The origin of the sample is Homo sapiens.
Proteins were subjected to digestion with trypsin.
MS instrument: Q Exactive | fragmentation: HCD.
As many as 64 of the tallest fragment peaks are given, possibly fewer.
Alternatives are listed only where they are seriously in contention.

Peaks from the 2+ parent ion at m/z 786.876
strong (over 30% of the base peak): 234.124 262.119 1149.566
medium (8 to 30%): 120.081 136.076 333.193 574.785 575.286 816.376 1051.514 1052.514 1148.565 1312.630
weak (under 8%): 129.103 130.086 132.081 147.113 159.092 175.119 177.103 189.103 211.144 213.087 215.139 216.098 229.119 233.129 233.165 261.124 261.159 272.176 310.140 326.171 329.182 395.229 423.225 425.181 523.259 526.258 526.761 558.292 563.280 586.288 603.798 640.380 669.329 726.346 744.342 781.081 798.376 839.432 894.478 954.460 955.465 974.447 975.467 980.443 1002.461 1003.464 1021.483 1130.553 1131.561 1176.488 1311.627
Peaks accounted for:
147.113	y1+
333.193	y2+
563.280	y4+
726.346	y5+
839.432	y6+
954.460	y7+
1051.514	y8+
526.258	y8++
1148.565	y9+
574.785	y9++
1311.627	y10+
262.119	b2+
425.181	b3+
129.103	y1-H2O+
130.086	y1-NH3+
1130.553	y9-H2O+
234.124	a2+
213.087	internal PD
229.119	internal DI
233.129	internal YP-CO
261.124	internal YP
310.140	internal PPD
326.171	internal PDI
423.225	internal PPDI
586.288	internal PPDIY
120.081	Imm-F
136.076	Imm-Y
159.092	Imm-W
526.761	y8++ isotope
955.465	y7+ isotope
Interpretation: (+57.02)-GFYPPDIYTEWK
Assignment confidence: 70%